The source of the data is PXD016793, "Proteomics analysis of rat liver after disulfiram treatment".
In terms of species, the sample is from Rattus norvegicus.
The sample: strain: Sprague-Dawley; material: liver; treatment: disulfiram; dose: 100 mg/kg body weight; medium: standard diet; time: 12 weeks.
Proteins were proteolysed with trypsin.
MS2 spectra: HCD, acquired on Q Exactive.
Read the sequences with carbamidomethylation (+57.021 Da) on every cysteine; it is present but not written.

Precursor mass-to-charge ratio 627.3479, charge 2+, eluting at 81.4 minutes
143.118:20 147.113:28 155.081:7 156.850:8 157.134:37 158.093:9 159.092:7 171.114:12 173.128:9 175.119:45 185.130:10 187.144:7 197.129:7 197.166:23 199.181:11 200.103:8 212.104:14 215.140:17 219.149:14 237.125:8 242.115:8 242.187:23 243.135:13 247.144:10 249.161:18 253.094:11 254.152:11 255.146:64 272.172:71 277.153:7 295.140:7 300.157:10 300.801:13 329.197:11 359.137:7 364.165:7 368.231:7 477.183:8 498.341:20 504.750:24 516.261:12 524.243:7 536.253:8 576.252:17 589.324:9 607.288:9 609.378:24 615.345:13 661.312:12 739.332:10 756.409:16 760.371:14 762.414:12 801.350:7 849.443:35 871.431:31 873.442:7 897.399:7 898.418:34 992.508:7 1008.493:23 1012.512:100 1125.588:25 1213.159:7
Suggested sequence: KIYSFTLEPR (0.99)
Calculated mass: 1252.6816 Da | Observed mass: 1252.681 Da
Annotated peaks: {"y1-17": 158.093, "y1": 175.119, "b2": 242.187, "y2-17": 255.146, "y2": 272.172, "y5": 615.345, "y6": 762.414, "y7": 849.443, "y8": 1012.512, "y9": 1125.588}